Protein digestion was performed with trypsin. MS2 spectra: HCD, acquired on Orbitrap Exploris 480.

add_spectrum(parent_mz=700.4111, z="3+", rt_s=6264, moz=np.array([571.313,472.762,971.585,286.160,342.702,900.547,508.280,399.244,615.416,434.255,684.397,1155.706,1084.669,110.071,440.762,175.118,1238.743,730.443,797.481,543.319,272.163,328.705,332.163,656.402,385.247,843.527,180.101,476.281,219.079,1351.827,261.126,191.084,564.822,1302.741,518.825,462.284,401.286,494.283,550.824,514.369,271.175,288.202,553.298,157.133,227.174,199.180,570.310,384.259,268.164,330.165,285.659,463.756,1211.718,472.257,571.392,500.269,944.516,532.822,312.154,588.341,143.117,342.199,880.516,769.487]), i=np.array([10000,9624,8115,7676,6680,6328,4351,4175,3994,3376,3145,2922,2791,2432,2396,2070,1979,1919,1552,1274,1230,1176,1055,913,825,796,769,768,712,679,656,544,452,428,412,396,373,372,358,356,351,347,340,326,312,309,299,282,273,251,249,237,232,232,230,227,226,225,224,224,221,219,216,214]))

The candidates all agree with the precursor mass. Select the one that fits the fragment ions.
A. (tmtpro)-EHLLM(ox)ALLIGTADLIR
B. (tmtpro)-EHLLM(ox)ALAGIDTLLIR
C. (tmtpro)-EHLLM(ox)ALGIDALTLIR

The answer is B, (tmtpro)-EHLLM(ox)ALAGIDTLLIR. Count the b and y ions that match: 18 for A, 23 for B and 19 for C.

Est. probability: 0.99
Peak assignments: {"571.313": "b2", "472.762": "b5^2+", "971.585": "y9", "286.160": "b2^2+", "342.702": "b3^2+", "900.547": "y8", "508.280": "b6^2+", "399.244": "b4^2+", "615.416": "y5", "434.255": "b1", "684.397": "b3", "1155.706": "y11", "1084.669": "y10", "110.071": "H immonium", "175.118": "y1", "1238.743": "y12-CH4SO", "730.443": "y6", "797.481": "b4", "543.319": "a2", "332.163": "LM(ox)A internal", "656.402": "a3", "843.527": "y7", "219.079": "M(ox)A internal", "1351.827": "y13-CH4SO", "261.126": "LM(ox) internal", "191.084": "M(ox)A-CO internal", "564.822": "b7^2+", "1302.741": "y12", "401.286": "y3", "514.369": "y4", "271.175": "y2-NH3", "288.202": "y2", "553.298": "b2-H2O", "227.174": "LL internal", "199.180": "LL-CO internal", "384.259": "y3-NH3", "330.165": "IDT internal", "463.756": "b5-H2O^2+", "944.516": "b5", "312.154": "IDT-H2O internal", "880.516": "b5-CH4SO", "769.487": "a4"}